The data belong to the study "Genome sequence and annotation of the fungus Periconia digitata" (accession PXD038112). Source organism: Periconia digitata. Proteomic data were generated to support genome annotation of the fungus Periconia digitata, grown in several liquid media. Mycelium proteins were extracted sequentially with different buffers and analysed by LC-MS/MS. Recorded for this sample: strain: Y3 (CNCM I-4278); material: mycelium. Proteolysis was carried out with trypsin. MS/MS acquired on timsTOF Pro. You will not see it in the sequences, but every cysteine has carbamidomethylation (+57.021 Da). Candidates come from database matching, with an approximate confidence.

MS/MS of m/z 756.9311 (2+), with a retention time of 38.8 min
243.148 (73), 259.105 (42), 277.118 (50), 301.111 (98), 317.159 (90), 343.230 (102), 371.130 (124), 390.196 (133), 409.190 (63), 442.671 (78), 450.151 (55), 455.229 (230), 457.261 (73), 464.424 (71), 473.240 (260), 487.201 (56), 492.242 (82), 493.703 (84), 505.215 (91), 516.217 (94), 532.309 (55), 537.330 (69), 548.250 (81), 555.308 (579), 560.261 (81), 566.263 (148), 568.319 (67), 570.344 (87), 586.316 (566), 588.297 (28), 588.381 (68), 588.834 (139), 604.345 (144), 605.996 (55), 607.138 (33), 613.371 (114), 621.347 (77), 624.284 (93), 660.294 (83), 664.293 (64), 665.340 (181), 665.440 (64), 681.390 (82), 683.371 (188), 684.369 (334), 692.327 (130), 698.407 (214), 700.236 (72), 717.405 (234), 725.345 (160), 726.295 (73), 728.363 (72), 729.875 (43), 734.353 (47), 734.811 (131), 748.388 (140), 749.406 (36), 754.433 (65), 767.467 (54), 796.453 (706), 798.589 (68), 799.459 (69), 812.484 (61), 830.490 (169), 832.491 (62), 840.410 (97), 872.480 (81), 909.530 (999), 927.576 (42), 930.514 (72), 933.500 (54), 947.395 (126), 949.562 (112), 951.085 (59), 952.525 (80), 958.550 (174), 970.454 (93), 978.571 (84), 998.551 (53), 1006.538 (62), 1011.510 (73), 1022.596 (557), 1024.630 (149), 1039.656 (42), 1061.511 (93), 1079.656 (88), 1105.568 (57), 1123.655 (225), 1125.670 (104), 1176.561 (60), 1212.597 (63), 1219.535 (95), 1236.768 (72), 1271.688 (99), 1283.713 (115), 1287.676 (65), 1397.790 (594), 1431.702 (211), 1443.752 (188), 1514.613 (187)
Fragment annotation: 259.105 [b2-H2O]; 277.118 [b2]; 343.230 [y3]; 390.196 [b3]; 473.240 [b4-H2O]; 555.308 [y5]; 586.316 [b5-H2O]; 604.345 [b5]; 683.371 [y6]; 717.405 [b6]; 796.453 [y7]; 812.484 [b7-H2O]; 830.490 [b7]; 909.530 [y8]; 958.550 [b8]; 1022.596 [y9]; 1123.655 [y10]; 1236.768 [y11]
Peptide candidates:
#1 EFITLLLQPDPVK: confident
Mods: none; Theoretical neutral mass: 1511.8599 Da; Precursor mass error: -8.1 ppm; Intensity explained: 39%; Cleavages seen: 8 of 12; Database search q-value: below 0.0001; From protein: calcium/calmodulin-dependent protein kinase (PDIGIT_LOCUS2111, A0A9W4U7H5); Position in protein: 252-264; Protein's organism: Periconia digitata; Order taken from the database: E1-F2, P9-D10, P11-K13